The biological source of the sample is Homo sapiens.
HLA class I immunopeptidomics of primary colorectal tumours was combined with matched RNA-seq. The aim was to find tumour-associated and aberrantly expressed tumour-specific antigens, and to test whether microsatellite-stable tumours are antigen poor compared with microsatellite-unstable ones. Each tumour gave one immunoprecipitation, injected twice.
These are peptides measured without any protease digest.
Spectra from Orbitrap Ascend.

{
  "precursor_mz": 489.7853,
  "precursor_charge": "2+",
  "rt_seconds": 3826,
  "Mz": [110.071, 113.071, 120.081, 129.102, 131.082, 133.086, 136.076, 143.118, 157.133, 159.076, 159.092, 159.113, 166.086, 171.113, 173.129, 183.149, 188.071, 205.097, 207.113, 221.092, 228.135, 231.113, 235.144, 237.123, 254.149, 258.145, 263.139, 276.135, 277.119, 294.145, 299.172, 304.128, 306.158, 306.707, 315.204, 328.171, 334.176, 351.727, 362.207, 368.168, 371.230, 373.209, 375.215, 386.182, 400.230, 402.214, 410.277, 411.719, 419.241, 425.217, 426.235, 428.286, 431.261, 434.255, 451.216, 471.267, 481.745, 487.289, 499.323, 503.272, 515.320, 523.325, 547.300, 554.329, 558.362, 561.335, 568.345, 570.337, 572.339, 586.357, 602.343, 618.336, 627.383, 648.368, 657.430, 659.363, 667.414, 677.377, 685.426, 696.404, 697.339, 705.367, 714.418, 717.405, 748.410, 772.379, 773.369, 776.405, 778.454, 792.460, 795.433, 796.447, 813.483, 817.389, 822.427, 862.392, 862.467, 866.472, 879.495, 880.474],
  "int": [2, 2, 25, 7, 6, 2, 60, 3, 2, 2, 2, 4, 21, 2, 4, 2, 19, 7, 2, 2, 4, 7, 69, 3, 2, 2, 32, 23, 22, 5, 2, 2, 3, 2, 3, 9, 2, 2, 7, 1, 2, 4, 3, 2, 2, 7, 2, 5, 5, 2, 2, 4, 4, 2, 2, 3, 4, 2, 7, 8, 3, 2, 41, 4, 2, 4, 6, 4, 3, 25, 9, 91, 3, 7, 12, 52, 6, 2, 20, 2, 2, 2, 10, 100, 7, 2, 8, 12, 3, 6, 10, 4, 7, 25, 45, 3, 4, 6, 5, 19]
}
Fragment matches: y1 at 166.086 | y2 at 294.145 | y7 at 792.460 | y8 at 879.495 | b3 at 315.204 | b4 at 428.286 | b5 at 515.320 | b6 at 586.357 | b7 at 685.426 | b8 at 813.483 | y2-H2O at 276.135 | y2-NH3 at 277.119 | y8-NH3 at 862.467 | b4-H2O at 410.277 | b6-H2O at 568.345 | b7-H2O at 667.414 | a2 at 159.113 | a6 at 558.362 | a7 at 657.430 | imm. F at 120.081
Suggested sequence: VSKISAVQF
Reliability: very high
Close rivals: none found
Formula: C45H75N11O13
Protein match: cGMP-inhibited 3',5'-cyclic phosphodiesterase 3A (PDE3A, Q14432)
Position in protein: 539-547
Measured neutral mass: 977.556 Da
Order not shown by the fragments: none
Probable co-eluting peptide: VYVAGAPRF [z=2] - b2 at 263.139 | b3 at 362.207 | y3 at 419.241 | y5 at 547.300 | y6 at 618.336 | y7 at 717.405 | y8 at 880.474